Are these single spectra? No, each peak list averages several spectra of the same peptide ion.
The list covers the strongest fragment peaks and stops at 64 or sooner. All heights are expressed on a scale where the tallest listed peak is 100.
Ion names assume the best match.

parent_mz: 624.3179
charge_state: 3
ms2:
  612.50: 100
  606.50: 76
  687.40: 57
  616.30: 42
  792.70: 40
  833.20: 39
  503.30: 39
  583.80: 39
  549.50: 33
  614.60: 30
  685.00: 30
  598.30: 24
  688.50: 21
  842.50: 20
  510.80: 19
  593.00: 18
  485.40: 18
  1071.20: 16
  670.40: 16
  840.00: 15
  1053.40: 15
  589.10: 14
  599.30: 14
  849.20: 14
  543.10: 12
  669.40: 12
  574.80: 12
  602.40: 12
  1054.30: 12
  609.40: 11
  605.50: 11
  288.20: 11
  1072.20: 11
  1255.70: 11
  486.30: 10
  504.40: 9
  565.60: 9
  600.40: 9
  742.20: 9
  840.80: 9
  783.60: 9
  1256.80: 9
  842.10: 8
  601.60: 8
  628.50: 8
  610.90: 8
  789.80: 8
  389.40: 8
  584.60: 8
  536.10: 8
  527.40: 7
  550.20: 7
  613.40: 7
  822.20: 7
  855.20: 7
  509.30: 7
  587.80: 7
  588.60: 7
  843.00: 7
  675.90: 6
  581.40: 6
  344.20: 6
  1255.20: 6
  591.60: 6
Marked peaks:
288.20,y2+
344.20,y6++
389.40,y3+
503.30,y4+
504.40,y4+ M+1
527.40,b10-H2O++
536.10,b10++
565.60,y10++
583.80,b11-H2O++
593.00,b11++
598.30,y5-H2O+
616.30,y5+
628.50,b12++
669.40,y6-H2O+
670.40,y6-NH3+
675.90,b13-H2O++
685.00,b13++
687.40,y6+
688.50,y6+ M+1
742.20,b7+
783.60,b15-H2O++ or y7-NH3+
792.70,b15++
840.00,b16-H2O++
842.10,y15++
849.20,b16++
855.20,b8+
1053.40,b10-H2O+
1054.30,b10-H2O+ M+1
1255.70,b12+
1256.80,b12+ M+1
Best hit: TSSSYTDIDTLAINTIR
Posterior probability: 99%
Monoisotopic mass: 1869.9320 Da | Share of listed intensity explained: 47% | Bond coverage: 10 of 16 | Source protein: Probable transketolase (SPBC2G5.05, Q9URM2) | Residues: 2-18 | Species: Schizosaccharomyces pombe | Order taken from the database: T1-S2, S3-D7, D9-T10

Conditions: The sample derives from Schizosaccharomyces pombe. Fragmentation was done with CID. Fragments were measured at unit resolution, so match them within 0.5 m/z.